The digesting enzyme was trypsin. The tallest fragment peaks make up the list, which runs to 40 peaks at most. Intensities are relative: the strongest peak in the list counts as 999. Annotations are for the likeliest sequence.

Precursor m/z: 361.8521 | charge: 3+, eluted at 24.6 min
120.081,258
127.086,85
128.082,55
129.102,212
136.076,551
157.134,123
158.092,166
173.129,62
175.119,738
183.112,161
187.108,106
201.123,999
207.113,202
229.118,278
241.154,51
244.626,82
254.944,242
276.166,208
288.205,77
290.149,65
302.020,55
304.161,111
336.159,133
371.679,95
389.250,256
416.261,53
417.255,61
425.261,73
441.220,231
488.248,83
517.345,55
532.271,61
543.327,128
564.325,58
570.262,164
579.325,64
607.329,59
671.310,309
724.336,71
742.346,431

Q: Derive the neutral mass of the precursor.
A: 1082.534 Da [(m/z − 1.00728) × 3].

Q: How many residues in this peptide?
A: Length: 9 residues.

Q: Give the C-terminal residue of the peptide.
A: That is arginine (R).

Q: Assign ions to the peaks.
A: 175.119 [y1] | 304.161 [y2] | 441.220 [y3] | 570.262 [y4] | 671.310 [y5] | 336.159 [y5 2+] | 742.346 [y6] | 371.679 [y6 2+] | 229.118 [b2] | 158.092 [y1-NH3] | 724.336 [y6-H2O] | 201.123 [a2]

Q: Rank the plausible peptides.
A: IDLATEHER
Conf.: 0.99

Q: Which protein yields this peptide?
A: asparagine--tRNA ligase (PTSG_08758, F2UKL7, Salpingoeca rosetta), residues 477 to 485.

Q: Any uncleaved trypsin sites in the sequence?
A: Zero.

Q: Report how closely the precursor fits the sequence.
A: Compared with the calculated m/z (361.8525), the error amounts to -1.1 ppm.

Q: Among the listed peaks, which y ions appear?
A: y1, y2, y3, y4, y5 and y6.